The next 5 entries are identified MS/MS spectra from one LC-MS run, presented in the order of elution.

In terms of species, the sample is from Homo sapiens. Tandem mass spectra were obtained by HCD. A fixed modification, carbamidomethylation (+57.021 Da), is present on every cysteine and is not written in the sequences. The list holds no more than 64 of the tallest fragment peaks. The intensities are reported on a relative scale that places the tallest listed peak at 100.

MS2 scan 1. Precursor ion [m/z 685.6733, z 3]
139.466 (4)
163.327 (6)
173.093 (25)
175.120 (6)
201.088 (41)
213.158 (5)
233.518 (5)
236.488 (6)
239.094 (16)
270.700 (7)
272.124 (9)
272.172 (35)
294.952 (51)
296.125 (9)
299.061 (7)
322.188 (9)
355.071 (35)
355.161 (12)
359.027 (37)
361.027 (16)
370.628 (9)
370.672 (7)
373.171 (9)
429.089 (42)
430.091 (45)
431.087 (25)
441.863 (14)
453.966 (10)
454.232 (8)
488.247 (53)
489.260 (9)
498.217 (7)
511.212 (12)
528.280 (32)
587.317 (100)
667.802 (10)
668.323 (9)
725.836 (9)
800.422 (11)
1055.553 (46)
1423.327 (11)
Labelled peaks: 175.120 [y1]; 272.172 [y2]; 488.247 [y4]; 587.317 [y5]; 800.422 [y7]; 1055.553 [y10]; 528.280 [y10++]; 201.088 [b2]; 272.124 [b3]; 373.171 [b4]; 668.323 [y13-NH3++]; 355.161 [b4-H2O]; 454.232 [b5-H2O]; 173.093 [a2]
Proposed peptide: AEATVSGSPEAPGTNVVSEPR - 90%
Modified residues: none; Chemical formula: C85H139N25O34; Protein: UBX domain-containing protein 6 (UBXN6, Q9BZV1)

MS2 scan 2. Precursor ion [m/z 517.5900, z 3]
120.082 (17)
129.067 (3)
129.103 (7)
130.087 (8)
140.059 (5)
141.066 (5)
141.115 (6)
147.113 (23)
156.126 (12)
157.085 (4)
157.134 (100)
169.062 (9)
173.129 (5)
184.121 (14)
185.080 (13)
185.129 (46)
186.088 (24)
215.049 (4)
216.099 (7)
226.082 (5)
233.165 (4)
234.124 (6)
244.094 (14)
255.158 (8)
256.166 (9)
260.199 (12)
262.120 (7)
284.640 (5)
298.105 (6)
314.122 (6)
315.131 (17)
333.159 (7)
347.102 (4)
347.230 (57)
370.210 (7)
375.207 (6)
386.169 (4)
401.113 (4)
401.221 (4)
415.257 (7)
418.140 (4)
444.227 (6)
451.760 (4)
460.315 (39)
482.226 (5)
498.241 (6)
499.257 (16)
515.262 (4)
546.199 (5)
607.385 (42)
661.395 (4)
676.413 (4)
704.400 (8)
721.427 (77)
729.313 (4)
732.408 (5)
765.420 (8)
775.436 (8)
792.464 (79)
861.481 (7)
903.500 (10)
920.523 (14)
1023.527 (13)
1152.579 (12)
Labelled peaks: 147.113 [y1]; 260.199 [y2]; 347.230 [y3]; 460.315 [y4]; 607.385 [y5]; 721.427 [y6]; 792.464 [y7]; 920.523 [y8]; 130.087 [y1-NH3]; 704.400 [y6-NH3]; 775.436 [y7-NH3]; 903.500 [y8-NH3]; 451.760 [y8-H2O++]; 129.103 [a1]; 186.088 [internal-AN]; 216.099 [internal-NE-CO]; 226.082 [internal-NE-H2O]; 234.124 [internal-NF-CO]; 244.094 [internal-NE]; 262.120 [internal-NF]; 315.131 [internal-ANE]; 333.159 [internal-ANF]; 375.207 [internal-NFI]; 418.140 [internal-ECQ]; 120.082 [imm F]
Proposed peptide: (+43.01)-IANECQANFISIK - 90%
Modified residues: carbamylation on the N-terminus; Chemical formula: C66H107N19O22S; Protein: Transitional endoplasmic reticulum ATPase (VCP, P55072)

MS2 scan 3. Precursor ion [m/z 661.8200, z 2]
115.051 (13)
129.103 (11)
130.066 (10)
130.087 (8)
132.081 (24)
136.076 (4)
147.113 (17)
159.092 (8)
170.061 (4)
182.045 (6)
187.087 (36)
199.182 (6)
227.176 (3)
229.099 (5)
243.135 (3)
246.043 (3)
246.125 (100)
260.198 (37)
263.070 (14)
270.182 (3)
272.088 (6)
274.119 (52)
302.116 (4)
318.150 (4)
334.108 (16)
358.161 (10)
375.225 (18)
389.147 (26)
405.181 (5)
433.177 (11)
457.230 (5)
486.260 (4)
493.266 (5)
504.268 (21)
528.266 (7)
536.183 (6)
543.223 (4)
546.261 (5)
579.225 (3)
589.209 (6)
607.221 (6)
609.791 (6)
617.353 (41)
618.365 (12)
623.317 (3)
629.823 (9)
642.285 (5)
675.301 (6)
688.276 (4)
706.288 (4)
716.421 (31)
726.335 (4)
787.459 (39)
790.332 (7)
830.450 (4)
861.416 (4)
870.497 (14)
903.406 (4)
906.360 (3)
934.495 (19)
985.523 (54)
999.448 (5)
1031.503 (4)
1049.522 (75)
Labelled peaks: 147.113 [y1]; 260.198 [y2]; 375.225 [y3]; 504.268 [y4]; 617.353 [y5]; 716.421 [y6]; 787.459 [y7]; 934.495 [y8]; 1049.522 [y9]; 274.119 [b2]; 389.147 [b3]; 536.183 [b4]; 607.221 [b5]; 706.288 [b6]; 129.103 [y1-H2O]; 130.087 [y1-NH3]; 486.260 [y4-H2O]; 870.497 [y8-CH4SO]; 985.523 [y9-CH4SO]; 1031.503 [y9-H2O]; 609.791 [y10-NH3++]; 543.223 [b5-CH4SO]; 589.209 [b5-H2O]; 688.276 [b6-H2O]; 999.448 [b9-CH4SO]; 246.125 [a2]; 579.225 [a5]; 629.823 [precursor-CH4SO++]; 243.135 [internal-LE]; 263.070 [internal-DM(+15.99)]; 302.116 [internal-WD]; 318.150 [internal-M(+15.99)AV]; 334.108 [internal-DM(+15.99)A]; 358.161 [internal-LED]; 433.177 [internal-DM(+15.99)AV]; 457.230 [internal-VLED]; 159.092 [imm W]
Proposed peptide: SWDM(+15.99)AVLEDIK - 99%
Modified residues: oxidation on M4; Chemical formula: C58H91N13O20S; Protein: UBX domain-containing protein 6 (UBXN6, Q9BZV1)

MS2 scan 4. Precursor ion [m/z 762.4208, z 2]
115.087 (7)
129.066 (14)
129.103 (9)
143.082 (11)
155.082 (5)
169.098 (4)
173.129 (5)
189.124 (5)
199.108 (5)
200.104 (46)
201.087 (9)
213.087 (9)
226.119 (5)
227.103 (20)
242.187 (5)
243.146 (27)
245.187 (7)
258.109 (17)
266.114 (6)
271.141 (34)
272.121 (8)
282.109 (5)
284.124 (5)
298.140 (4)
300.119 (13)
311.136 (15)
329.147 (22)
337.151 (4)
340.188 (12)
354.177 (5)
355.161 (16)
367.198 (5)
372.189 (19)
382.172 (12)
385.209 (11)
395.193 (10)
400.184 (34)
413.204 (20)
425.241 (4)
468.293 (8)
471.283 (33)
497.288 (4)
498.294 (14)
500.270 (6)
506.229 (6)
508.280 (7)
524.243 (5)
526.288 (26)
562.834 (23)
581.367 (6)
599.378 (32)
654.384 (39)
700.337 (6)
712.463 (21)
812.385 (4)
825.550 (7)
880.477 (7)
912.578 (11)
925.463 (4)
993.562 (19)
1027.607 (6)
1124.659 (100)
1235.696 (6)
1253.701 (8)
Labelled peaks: 245.187 [y2]; 471.283 [y4]; 599.378 [y5]; 712.463 [y6]; 825.550 [y7]; 912.578 [y8]; 1027.607 [y9]; 1124.659 [y10]; 562.834 [y10++]; 1253.701 [y11]; 143.082 [b2]; 200.104 [b3]; 271.141 [b4]; 400.184 [b5]; 812.385 [b9]; 925.463 [b10]; 581.367 [y5-H2O]; 1235.696 [y11-H2O]; 382.172 [b5-H2O]; 115.087 [a2]; 243.146 [a4]; 372.189 [a5]; 129.066 [internal-AG]; 199.108 [internal-EP-CO]; 201.087 [internal-AE]; 213.087 [internal-PD]; 227.103 [internal-EP]; 242.187 [internal-LK]; 258.109 [internal-GAE]; 282.109 [internal-PDS-H2O]; 298.140 [internal-AEP]; 300.119 [internal-PDS]; 329.147 [internal-AGAE]; 340.188 [internal-PEL]; 355.161 [internal-GAEP]; 413.204 [internal-PDSI]; 526.288 [internal-PDSIL]; 654.384 [internal-PDSILK]
Proposed peptide: AAGAEPDSILKPELL - 99%
Modified residues: none; Chemical formula: C68H114N16O23; Protein: UBX domain-containing protein 6 (UBXN6, Q9BZV1)

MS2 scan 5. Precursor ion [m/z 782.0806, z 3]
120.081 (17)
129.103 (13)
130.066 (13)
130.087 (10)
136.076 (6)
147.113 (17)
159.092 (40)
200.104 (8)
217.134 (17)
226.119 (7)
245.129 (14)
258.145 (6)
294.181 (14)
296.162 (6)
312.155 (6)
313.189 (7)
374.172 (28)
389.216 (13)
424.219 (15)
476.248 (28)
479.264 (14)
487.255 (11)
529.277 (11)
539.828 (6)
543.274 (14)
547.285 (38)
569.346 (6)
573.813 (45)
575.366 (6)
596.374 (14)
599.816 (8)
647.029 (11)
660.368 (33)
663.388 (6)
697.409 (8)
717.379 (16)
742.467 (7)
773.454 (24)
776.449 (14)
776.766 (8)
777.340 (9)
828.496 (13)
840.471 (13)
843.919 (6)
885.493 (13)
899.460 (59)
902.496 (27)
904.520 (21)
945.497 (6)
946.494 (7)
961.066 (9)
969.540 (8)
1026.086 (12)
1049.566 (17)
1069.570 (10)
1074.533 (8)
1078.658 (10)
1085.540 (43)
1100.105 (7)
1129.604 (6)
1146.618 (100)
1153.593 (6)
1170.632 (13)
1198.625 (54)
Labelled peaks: 147.113 [y1]; 389.216 [y4]; 476.248 [y5]; 547.285 [y6]; 660.368 [y7]; 773.454 [y8]; 902.496 [y9]; 1049.566 [y10]; 1146.618 [y11]; 573.813 [y11++]; 569.346 [b5]; 899.460 [b8]; 1085.540 [b9]; 543.274 [b9++]; 1198.625 [b10]; 599.816 [b10++]; 129.103 [y1-H2O]; 130.087 [y1-NH3]; 258.145 [y2-NH3]; 529.277 [y6-H2O]; 1170.632 [a10]; 217.134 [internal-PF-CO]; 245.129 [internal-PF]; 313.189 [internal-ALQ]; 374.172 [internal-PFE]; 487.255 [internal-LPFE]; 120.081 [imm F]; 159.092 [imm W]
Proposed peptide: VREALQSDWLPFELLASGGQK - 99%
Modified residues: none; Chemical formula: C106H166N28O32; Protein: UBX domain-containing protein 6 (UBXN6, Q9BZV1)